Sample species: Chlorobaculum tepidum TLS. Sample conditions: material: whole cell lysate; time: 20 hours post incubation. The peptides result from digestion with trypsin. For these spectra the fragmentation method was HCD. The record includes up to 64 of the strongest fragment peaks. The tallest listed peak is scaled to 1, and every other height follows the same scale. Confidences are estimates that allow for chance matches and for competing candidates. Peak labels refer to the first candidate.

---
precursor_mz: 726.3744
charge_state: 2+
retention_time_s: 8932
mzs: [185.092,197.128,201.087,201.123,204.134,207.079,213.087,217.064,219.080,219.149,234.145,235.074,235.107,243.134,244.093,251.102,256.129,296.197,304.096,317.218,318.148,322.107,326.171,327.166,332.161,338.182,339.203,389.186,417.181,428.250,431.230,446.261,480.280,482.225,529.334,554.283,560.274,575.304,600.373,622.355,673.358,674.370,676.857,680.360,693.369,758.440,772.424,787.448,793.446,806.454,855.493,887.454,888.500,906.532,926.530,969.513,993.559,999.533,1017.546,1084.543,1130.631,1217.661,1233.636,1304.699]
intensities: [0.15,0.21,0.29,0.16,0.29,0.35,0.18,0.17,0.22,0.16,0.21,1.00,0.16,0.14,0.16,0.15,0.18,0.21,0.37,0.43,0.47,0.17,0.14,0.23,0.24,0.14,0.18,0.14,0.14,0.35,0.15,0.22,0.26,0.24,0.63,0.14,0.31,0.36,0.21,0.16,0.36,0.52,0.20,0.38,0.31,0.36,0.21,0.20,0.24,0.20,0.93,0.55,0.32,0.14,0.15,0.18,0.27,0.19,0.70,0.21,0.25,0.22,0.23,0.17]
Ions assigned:
ion	m/z
y2+	204.134
y3+	317.218
y4+	446.261
y5+	575.304
y6+	674.370
y7+	787.448
y8+	888.500
y9+	1017.546
y10+	1130.631
y11+	1217.661
y12+	1304.699
b2+	235.074
b3+	322.107
y4-H2O+	428.250
y9-H2O+	999.533
b2-H2O+	217.064
b3-H2O+	304.096
b4-H2O+	417.181
a2+	207.079
ID: M[Oxidation]SSIETLVEEIGK
Probability: 90%
Mods: oxidation on M1; Chemical formula: C61H106N14O24S; Calculated mass: 1450.7225 Da; Mass error: +8.1 ppm; Intensity explained: 37%; Bonds covered: 11 of 12; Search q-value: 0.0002; From protein: Large ribosomal subunit protein bL12 (rplL, Q8KG16); Residues: 1-13; Protein's organism: Chlorobaculum tepidum; Precursor neutral mass: 1450.734 Da; Stretches of unproven order: G12-K13